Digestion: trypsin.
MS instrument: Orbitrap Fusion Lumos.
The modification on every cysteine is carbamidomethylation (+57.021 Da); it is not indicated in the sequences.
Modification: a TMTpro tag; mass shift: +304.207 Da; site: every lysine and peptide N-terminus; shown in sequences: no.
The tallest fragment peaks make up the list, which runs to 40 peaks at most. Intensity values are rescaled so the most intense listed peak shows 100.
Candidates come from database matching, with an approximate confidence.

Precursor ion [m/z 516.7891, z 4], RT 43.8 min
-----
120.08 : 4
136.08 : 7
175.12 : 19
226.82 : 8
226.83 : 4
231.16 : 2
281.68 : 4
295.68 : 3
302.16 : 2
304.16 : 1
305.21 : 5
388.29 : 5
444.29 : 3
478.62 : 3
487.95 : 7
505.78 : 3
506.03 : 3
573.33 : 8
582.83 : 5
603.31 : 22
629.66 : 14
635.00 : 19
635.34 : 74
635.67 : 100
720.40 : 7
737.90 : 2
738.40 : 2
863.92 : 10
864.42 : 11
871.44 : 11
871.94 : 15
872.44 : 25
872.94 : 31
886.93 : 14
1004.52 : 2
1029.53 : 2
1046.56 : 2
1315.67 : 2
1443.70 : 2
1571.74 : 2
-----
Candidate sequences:
  REFYEKPTTER (very strong)
PTMs: only the fixed ones | Molecular formula: C80[13C]14H148N20[15N]4O27 | Intensity explained: 21% | Backbone bonds with an ion: 7 of 10 | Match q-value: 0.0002 | Precursor neutral mass: 2063.127 Da | Order not fixed by the main ion series: F3-Y4, P7-T9
Fragment ions:
-----
120.08 : 4 [imm F]
136.08 : 7 [imm Y]
175.12 : 19 [y1]
226.82 : 8 [unknown]
226.83 : 4 [unknown]
231.16 : 2 [b1^2]
281.68 : 4 [unknown]
295.68 : 3 [b2^2]
302.16 : 2 [y5^2]
304.16 : 1 [y2]
305.21 : 5 [cleaved tag]
388.29 : 5 [unknown]
444.29 : 3 [unknown]
478.62 : 3 [unknown]
487.95 : 7 [b6^3]
505.78 : 3 [unknown]
506.03 : 3 [unknown]
573.33 : 8 [b2-NH3]
582.83 : 5 [y7^2]
603.31 : 22 [y5]
629.66 : 14 [unknown]
635.00 : 19 [unknown]
635.34 : 74 [unknown]
635.67 : 100 [unknown]
720.40 : 7 [b3-NH3]
737.90 : 2 [y9^2]
738.40 : 2 [y9^2 iso1]
863.92 : 10 [unknown]
864.42 : 11 [unknown]
871.44 : 11 [unknown]
871.94 : 15 [unknown]
872.44 : 25 [unknown]
872.94 : 31 [unknown]
886.93 : 14 [unknown]
1004.52 : 2 [unknown]
1029.53 : 2 [b5]
1046.56 : 2 [unknown]
1315.67 : 2 [unknown]
1443.70 : 2 [unknown]
1571.74 : 2 [unknown]
-----